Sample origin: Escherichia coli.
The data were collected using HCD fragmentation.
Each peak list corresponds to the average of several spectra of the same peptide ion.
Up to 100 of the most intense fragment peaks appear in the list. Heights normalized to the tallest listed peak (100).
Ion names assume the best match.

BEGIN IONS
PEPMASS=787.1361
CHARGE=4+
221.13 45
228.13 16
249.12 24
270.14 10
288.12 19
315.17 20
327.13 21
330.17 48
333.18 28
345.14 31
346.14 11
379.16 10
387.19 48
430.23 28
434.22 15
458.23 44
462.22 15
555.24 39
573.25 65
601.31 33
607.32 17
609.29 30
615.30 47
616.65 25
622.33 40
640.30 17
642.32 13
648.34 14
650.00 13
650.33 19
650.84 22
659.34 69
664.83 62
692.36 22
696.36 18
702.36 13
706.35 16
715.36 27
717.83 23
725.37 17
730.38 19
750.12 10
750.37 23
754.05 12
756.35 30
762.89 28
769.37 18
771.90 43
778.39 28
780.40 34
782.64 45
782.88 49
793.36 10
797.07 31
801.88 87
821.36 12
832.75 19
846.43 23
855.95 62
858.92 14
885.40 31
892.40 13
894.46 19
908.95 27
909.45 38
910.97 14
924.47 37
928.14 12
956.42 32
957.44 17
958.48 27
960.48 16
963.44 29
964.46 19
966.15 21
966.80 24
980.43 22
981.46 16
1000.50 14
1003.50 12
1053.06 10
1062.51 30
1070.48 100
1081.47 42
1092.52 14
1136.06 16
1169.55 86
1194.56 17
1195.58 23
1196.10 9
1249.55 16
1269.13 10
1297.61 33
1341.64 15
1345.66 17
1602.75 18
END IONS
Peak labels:
ion	m/z
y3	333.18
y4	462.22
y5	609.29
y6	756.35
y7	885.40
y8	956.42
y9	1070.48
y10	1169.55
y11	1297.61
y12²⁺	717.83
y14	1602.75
y14²⁺	801.88
y16²⁺	908.95
y17²⁺	958.48
y21³⁺	832.75
y23³⁺	894.46
y24³⁺	928.14
y24⁴⁺	696.36
y26⁴⁺	750.37
b2	249.12
b21²⁺	1195.58
b22²⁺	1269.13
b22³⁺	846.43
b25³⁺	981.46
b26³⁺	1000.50
y3-H2O	315.17
y11-H2O²⁺	640.30
y14-NH3²⁺	793.36
b3-H2O	346.14
a2	221.13
precursor-H2O⁴⁺	782.64
precursor-NH3⁴⁺	782.88
int(PAHQ)	434.22
y16²⁺ 13C	909.45
y8 13C	957.44
b21²⁺ 13C	1196.10
Ranking:
1) FTDTKGK(cm)EQHVTIPAHQVNAEFFEEGK	confident, 99%
Formula: C140H209N37O46 | Explained intensity: 40% | Bond coverage: 20 of 26 | From protein: Glutamine synthetase (glnA, P0A9C5) | Position in protein: 22-48 | Taxon: Escherichia coli